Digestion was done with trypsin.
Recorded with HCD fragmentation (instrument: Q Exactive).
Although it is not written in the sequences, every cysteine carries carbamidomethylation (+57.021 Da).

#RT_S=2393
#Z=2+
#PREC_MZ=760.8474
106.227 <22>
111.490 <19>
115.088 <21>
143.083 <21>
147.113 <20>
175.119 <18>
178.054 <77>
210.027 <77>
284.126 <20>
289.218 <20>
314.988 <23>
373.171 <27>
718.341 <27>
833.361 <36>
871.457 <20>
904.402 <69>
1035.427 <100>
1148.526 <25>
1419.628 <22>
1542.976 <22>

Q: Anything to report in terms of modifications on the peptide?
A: No, there is none to report.

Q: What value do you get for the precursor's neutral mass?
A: 1519.680 Da, from (m/z − 1.00728) × 2.

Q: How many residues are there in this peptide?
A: 14 amino acid residues.

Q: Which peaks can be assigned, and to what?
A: y1 175.119, y6 718.341, y7 833.361, y8 904.402, y9 1035.427, y10 1148.526, b2 143.083, b4 373.171, a2 115.088

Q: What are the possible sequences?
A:
  AAETLMADDEVAER 99%

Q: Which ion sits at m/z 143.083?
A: Ion b2 is the peak at m/z 143.083: the first 2 residues (AA), charge 1+.

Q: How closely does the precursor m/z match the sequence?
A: The calculated value is m/z 760.8485, and the resulting error is -1.4 ppm.

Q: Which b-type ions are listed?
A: b2 and b4.

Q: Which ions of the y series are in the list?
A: y1, y6, y7, y8, y9 and y10.